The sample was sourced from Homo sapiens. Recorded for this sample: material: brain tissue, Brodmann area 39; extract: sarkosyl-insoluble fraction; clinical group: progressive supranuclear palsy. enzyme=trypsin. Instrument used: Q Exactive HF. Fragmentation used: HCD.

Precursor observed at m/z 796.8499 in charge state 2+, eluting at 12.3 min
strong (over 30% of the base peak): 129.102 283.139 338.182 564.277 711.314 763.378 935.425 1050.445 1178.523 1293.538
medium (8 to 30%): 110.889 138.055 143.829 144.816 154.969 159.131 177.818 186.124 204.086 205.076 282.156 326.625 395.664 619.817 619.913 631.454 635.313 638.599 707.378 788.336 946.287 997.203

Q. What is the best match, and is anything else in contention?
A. NGKDQDGDQAPEYR (confidence 99%)

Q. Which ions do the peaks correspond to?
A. 338.182 is y(2) | 564.277 is y(4) | 635.313 is y(5) | 763.378 is y(6) | 935.425 is y(8) | 1050.445 is y(9) | 1178.523 is y(10) | 1293.538 is y(11) | 711.314 is y(12)^2+ | 282.156 is b(3)-18 | 283.139 is b(3)-17 | 788.336 is precursor-17^2+ | 186.124 is internal GK

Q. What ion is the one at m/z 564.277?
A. It is y(4) at m/z 564.277: the last 4 residues (PEYR), charge 1+.

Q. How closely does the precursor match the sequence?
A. Referenced to the computed m/z of 796.8504, the error is -0.6 ppm.

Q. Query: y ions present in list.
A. y2, y4, y5, y6, y8, y9, y10, y11 and y12.

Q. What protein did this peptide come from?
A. Myelin-oligodendrocyte glycoprotein (MOG, Q16653), residues 82 to 95.